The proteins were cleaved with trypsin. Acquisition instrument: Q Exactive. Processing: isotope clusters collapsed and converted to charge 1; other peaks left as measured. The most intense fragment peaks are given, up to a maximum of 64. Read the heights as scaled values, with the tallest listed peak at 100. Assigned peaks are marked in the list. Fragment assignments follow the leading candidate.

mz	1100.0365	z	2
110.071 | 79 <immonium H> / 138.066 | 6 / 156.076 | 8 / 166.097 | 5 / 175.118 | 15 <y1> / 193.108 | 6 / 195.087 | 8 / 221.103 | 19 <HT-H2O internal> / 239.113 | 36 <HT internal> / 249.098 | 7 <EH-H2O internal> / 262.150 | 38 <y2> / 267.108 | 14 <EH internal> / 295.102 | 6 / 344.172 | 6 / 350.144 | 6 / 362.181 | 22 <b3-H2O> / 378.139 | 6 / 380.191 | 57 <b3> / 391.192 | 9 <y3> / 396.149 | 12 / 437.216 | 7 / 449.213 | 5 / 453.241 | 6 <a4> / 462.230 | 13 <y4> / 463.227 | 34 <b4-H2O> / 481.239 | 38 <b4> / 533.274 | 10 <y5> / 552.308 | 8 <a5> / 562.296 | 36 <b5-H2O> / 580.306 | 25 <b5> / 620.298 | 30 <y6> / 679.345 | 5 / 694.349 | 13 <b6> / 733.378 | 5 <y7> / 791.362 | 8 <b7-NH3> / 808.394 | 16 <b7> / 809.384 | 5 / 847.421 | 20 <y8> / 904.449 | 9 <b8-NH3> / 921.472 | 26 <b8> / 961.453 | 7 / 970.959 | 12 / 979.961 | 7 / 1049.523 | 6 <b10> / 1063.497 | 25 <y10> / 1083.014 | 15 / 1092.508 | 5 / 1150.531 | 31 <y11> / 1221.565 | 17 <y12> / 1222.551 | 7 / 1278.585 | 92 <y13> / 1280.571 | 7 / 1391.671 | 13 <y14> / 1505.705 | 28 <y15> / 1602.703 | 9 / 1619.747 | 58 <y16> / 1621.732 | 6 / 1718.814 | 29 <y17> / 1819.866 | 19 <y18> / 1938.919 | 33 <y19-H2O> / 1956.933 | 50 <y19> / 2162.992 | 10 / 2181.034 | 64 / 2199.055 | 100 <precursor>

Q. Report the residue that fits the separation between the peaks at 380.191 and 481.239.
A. Delta = 101.048; match: threonine (T) (residue mass 101.048).

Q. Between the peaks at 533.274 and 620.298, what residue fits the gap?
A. Observed 87.024, residue mass 87.032, matched to serine (S).

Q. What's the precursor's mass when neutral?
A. Multiplying (m/z − 1.00728) by 2 gives a neutral mass of 2198.058 Da.

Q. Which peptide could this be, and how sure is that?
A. LEHTVNNLGASSENLSAAESR
Confidence in the match: confident, 99%

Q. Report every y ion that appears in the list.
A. y1, y2, y3, y4, y5, y6, y7, y8, y10, y11, y12, y13, y14, y15, y16, y17, y18 and y19.

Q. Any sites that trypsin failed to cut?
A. Missed sites: 0.

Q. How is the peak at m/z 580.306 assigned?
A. Assignment for m/z 580.306: b5, i.e. the first 5 residues (LEHTV), charge 1+.

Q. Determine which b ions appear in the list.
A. b3, b4, b5, b6, b7, b8 and b10.